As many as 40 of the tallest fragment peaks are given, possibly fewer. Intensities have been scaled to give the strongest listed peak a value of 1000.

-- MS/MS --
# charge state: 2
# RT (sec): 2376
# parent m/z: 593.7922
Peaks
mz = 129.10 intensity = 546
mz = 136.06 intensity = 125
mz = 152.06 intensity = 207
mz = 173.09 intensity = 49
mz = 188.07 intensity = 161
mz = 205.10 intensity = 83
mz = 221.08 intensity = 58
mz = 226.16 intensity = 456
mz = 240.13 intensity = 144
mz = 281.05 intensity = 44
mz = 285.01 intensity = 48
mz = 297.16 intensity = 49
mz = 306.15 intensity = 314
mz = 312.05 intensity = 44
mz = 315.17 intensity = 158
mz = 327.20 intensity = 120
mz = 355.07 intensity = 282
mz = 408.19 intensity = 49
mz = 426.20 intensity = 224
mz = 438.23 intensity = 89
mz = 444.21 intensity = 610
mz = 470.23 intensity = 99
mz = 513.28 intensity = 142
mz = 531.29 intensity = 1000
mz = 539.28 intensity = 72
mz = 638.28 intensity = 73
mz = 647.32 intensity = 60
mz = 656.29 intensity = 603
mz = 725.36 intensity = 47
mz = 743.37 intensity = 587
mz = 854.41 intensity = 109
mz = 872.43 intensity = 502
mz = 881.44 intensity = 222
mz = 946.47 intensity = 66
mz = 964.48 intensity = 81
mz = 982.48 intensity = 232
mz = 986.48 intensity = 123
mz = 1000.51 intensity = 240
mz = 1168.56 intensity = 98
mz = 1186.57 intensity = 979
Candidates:
* GEKEPDPKTW	99%
Elemental formula: C53H79N13O18
Intensity explained: 72%
Bond coverage: 6 of 9
Source protein: Interferon regulatory factor 1 (IRF1, P10914)
Order not fixed by the main ion series: G1-E2, P5-D6, P7-K8
Identified fragments: y1 at 205.10, PK internal at 226.16, b3-H2O at 297.16, y2 at 306.15, b3 at 315.17, PKT internal at 327.20, b4-H2O at 426.20, PDPK internal at 438.23, b4 at 444.21, KEPD internal at 470.23, y4-H2O at 513.28, y4 at 531.29, PDPKT internal at 539.28, b6-H2O at 638.28, b6 at 656.29, y6-H2O at 725.36, y6 at 743.37, y7-H2O at 854.41, b8 at 881.44, b9-H2O at 964.48, b9 at 982.48, y8 at 1000.51, precursor at 1186.57

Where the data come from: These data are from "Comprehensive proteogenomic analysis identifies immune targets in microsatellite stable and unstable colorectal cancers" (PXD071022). Material from Homo sapiens was analysed. Recorded for this sample: material: primary tumor tissue (sigmoid colon); clinical group: colon adenocarcinoma; extract: HLA class I peptides (W6/32 immunoprecipitation). No protease was used to prepare these peptides. Instrument | Orbitrap Ascend.